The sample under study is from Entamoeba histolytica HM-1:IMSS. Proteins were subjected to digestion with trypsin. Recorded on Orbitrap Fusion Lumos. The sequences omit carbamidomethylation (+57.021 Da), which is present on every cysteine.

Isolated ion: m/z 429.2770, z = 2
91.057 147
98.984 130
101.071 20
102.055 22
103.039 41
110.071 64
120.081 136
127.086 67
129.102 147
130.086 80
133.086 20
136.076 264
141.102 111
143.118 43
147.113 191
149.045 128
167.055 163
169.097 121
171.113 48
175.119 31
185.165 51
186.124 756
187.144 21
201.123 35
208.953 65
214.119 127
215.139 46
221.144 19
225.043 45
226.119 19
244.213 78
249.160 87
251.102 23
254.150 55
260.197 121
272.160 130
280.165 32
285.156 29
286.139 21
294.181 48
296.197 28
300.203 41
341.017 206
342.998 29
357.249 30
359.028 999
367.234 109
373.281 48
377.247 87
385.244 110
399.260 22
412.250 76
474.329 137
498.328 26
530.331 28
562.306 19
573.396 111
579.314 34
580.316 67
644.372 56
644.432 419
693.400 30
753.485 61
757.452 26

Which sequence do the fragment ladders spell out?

Neutral mass 856.539 Da (precursor m/z 429.2770, 2+).

The y-ion series, read from the C-terminus, with a start of 19.018 (water plus a proton):
y1 147.113: +128.095 = K
y2 260.197: +113.084 = L/I
y3 373.281: +113.084 = L/I
y4 474.329: +101.048 = T
y5 573.396: +99.067 = V
y6 644.432: +71.036 = A
MH+ - last y ion: 213.11 = tentatively G + R, or N + V, order unknown

The b series goes from the N-terminus, and its starting value is a proton (1.007):
b2 214.119: +213.112 = tentatively G + R, or N + V, order unknown
b3 285.156: +71.037 = A

Result: [213.112 Da]AVTLLK, incomplete where a mass is shown. L stands for leucine or isoleucine, which have the same mass.

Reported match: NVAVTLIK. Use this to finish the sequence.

213.112 = NV (calculated 213.111)
The whole peptide comes to 856.538 Da, against 856.539 measured.

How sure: 99%
Matched peaks:
  129.102 y1-H2O
  130.086 y1-NH3
  147.113 y1
  186.124 a2
  214.119 b2
  254.150 internal AVT-H2O
  260.197 y2
  272.160 internal AVT
  285.156 b3
  373.281 y3
  385.244 internal AVTL
  474.329 y4
  573.396 y5
  644.432 y6